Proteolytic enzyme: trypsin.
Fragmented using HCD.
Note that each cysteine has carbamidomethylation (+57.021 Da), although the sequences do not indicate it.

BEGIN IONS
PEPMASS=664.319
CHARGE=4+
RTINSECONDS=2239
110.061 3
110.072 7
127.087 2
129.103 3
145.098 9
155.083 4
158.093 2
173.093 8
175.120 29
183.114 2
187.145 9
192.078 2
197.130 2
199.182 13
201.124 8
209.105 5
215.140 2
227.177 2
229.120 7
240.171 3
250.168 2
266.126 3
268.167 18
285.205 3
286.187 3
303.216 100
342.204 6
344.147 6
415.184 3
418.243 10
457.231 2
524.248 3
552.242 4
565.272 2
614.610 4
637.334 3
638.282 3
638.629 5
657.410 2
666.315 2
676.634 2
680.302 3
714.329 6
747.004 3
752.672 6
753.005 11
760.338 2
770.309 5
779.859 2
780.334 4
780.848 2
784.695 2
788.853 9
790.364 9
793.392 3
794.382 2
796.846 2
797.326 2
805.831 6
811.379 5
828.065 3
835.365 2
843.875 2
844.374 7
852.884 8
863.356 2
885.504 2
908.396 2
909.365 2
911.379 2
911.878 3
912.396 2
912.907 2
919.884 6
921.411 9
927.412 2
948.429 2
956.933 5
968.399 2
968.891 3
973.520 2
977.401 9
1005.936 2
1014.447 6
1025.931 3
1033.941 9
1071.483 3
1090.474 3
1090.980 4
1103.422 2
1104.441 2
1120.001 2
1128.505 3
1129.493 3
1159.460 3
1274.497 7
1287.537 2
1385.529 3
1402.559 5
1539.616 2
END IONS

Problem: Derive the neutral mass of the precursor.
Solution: The expression (m/z − 1.00728) × 4 evaluates to 2653.247 Da.

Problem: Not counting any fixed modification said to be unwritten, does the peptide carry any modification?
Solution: No, none.

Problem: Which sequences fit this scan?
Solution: ATIIDLDAHQGNGHERDFMDDKR
Conf.: secure
Alternatives: nothing close

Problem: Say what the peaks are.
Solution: 303.22 y2 | 175.12 y1 | 268.17 b3-18 | 199.18 int. II-28 | 753.01 y19^3 iso1 | 418.24 y3 | 790.36 y20^3 | 788.85 y13^2 | 145.10 a2 | 187.15 int. TI-28 | 921.41 y15^2 | 852.88 y14^2 | 173.09 b2 | 201.12 int. ID-28 | 229.12 int. ID | 110.07 imm H | 844.37 y14-17^2 | 714.33 y18^3 | 752.67 y19^3 | 1014.45 y17^2 | 344.15 int. DLD | 342.20 int. IID | 209.11 int. AH | 956.93 y16^2 | 811.38 y6 | 780.33 y13-17^2 | 614.61 y15^3 | 155.08 b2-18 | 286.19 y2-17 | 415.18 int. DLDA | 285.21 y2-18 | 828.07 y21^3 | 1128.51 y19^2 | 266.13 int. HQ | 227.18 int. II | 784.70 b21^3 | 215.14 int. TI | 760.34 y12^2 | 158.09 y1-17 | 948.43 y16-17^2 | 1120.00 y19-17^2 | 843.88 y14-18^2 | 197.13 int. TI-18 | 912.91 y15-17^2 | 908.40 y7-18 | 457.23 int. IDLD | 676.63 y17^3 | 1005.94 y17-17^2

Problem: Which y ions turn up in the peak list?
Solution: y1, y2, y3, y6, y12, y13, y14, y15, y16, y17, y18, y19, y20 and y21.